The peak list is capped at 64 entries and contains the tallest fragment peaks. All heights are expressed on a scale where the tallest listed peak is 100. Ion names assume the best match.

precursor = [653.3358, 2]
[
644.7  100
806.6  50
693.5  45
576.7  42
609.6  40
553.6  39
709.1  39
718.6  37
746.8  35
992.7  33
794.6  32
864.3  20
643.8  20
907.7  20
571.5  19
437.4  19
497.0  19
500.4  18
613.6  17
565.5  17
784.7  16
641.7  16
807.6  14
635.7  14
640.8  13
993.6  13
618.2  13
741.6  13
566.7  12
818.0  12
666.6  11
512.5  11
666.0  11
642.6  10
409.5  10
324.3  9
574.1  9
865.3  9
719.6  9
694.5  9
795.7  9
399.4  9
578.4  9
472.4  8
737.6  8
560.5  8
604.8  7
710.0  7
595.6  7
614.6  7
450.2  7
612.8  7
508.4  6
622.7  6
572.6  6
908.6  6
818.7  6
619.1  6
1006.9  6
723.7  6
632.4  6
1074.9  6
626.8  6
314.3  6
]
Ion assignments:
b3: 314.3
y3: 450.2
a4: 472.4
y7^2: 497.0
b4: 500.4
y8^2: 553.6
y4-H2O: 560.5
y4: 578.4
b5-H2O: 595.6
b5: 613.6
b5 iso1: 614.6
p-H2O^2: 644.7
y5: 693.5
y5 iso1: 694.5
y6: 806.6
y6 iso1: 807.6
y7: 992.7
y7 iso1: 993.6
Assignment: SLLWIDQM[Oxidation]QR (very strong, 99%)
PTMs: oxidation on M8; Monoisotopic mass: 1304.6547 Da; Precursor mass error: +1.8 ppm; Share of listed intensity explained: 39%; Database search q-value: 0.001; Termini: one end was not made by the enzyme; Order not shown by the fragments: S1-L2, M8-R10

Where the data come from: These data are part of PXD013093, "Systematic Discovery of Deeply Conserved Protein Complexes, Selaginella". The sample comes from Selaginella moellendorffii. Experimental condition: run type: fraction series; material: green tissue; extract: native protein extract, size exclusion chromatography; fraction: SEC fraction 26. Digest: trypsin. Instrument of acquisition: Orbitrap Fusion Lumos. Fragment m/z values are accurate only to about 0.5.